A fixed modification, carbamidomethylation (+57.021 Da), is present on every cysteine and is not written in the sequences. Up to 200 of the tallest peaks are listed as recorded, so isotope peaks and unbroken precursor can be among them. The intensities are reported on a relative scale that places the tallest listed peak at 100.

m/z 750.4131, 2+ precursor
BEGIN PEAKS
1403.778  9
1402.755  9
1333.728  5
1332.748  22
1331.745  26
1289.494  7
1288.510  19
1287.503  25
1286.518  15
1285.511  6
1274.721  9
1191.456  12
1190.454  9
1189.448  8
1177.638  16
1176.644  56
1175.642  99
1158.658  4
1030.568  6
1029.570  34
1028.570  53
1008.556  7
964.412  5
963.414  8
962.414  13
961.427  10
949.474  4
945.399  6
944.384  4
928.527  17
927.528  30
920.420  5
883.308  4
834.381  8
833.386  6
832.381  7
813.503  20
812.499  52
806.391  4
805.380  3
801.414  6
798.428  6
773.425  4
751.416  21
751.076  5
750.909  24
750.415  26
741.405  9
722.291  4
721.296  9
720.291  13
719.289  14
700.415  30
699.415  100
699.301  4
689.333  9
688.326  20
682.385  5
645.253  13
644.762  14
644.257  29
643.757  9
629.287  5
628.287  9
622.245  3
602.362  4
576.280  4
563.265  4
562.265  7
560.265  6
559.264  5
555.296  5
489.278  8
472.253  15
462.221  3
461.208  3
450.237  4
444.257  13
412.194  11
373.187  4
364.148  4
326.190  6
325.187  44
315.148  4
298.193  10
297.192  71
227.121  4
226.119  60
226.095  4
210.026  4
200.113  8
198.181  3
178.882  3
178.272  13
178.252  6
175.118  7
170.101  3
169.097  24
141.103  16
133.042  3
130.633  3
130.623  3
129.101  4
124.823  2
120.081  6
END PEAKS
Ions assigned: y1 +R 175.118 | y4 +SNI 489.278 | y5 +I 602.362 | y6 +P 699.415 | y7 +I 812.499 | y8 +D 927.528 | y9 +T 1028.570 | y10 +F 1175.642 | y11 +V 1274.721 | b2 +PA 169.097 | b3 +G 226.119 | b4 +V 325.187 | b5 +F 472.253 | b7 +TD 688.326 | b8 +I 801.414 | y6-NH3 682.385 | b6-H2O 555.296 | a2 141.103 | a4 297.192 | a5 444.257 | precursor-H2O++ 741.405 | precursor++ 750.415 | int(FTD) 364.148 | immonium F 120.081 | b2 isotope 170.101 | b3 isotope 227.121 | a4 isotope 298.193 | b4 isotope 326.190 | b7 isotope 689.333 | y6 isotope 700.415 | y7 isotope 813.503 | y8 isotope 928.527 | y9 isotope 1029.570 | y9 2nd isotope 1030.568 | y10 isotope 1176.644 | y10 2nd isotope 1177.638
Hits:
1. PAGVFTDIPISNIR: confident, 99%
Mods: none; Molecular formula: C68H110N18O20; Precursor error: -1.8 ppm; Matched intensity: 61%; Bond coverage: 10 of 13; Protein match: Dihydrolipoyllysine-residue acetyltransferase component of pyruvate dehydrogenase complex, mitochondrial (Dlat, Q8BMF4); Observed mass: 1498.812 Da; Termini: one end was not made by the enzyme

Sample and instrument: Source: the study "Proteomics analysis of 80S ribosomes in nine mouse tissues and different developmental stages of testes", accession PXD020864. Material from Mus musculus was analysed. Proteins were cut into peptides with trypsin. Acquisition: HCD on Orbitrap Fusion Lumos.